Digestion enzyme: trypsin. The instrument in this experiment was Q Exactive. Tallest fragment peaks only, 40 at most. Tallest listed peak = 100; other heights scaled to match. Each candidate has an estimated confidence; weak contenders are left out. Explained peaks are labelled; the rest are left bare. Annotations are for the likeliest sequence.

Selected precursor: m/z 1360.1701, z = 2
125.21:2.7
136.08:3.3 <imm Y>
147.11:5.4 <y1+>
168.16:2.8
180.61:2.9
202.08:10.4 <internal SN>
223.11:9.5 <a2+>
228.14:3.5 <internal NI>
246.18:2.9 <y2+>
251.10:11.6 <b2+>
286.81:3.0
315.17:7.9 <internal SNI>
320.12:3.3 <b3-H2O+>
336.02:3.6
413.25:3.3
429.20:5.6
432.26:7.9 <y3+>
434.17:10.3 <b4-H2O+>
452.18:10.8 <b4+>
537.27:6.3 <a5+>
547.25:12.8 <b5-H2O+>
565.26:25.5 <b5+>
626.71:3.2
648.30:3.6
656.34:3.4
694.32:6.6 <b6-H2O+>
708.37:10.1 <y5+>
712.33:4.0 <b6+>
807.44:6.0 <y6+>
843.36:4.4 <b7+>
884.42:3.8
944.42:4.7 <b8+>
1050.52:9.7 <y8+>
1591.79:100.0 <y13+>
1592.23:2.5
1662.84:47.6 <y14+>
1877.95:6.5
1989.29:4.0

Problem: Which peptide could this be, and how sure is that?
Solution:
- SYSNIFMTLAPTETINEVFEWVK | very high, 99%

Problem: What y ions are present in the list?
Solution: y1, y2, y3, y5, y6, y8, y13 and y14.

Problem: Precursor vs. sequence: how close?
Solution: Compared with the calculated m/z (1360.1698), the error amounts to +0.2 ppm.

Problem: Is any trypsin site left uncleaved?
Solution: None present.

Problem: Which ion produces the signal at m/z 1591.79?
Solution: What appears at m/z 1591.79 is y13+, namely the last 13 residues (PTETINEVFEWVK), charge 1+.